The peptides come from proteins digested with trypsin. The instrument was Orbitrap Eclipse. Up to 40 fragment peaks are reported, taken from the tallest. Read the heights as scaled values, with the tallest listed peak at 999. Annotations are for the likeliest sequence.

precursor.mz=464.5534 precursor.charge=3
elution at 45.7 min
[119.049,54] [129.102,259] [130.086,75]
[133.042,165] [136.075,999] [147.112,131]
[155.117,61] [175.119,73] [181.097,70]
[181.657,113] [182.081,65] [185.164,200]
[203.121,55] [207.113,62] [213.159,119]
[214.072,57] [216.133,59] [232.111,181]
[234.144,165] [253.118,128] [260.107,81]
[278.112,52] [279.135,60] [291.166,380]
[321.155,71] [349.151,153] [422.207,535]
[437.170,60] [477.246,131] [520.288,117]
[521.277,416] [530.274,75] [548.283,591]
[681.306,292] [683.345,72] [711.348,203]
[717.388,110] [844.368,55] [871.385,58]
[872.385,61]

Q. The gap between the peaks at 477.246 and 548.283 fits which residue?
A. The interval measures 71.037 and matches alanine (A), residue mass 71.037.

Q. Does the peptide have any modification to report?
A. Yes, it is modified: carbamidomethylation on C8.

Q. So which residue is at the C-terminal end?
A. K (lysine).

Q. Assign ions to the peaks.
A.
mz,ion
129.102,y1-18
130.086,y1-17
133.042,immonium C(cam)
136.075,immonium Y
147.112,y1
216.133,y2-18
232.111,internal C(+57.02)V-28
234.144,y2
260.107,internal C(+57.02)V
278.112,internal YGG
291.166,y3
349.151,internal AYGG
422.207,y4
477.246,b5
520.288,a6
521.277,y5
530.274,b6-18
548.283,b6
681.306,y6
711.348,b7
844.368,y7
871.385,b8
872.385,b8+i

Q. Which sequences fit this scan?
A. KAYGGAYC(+57.02)VMGSK
Posterior probability: 99%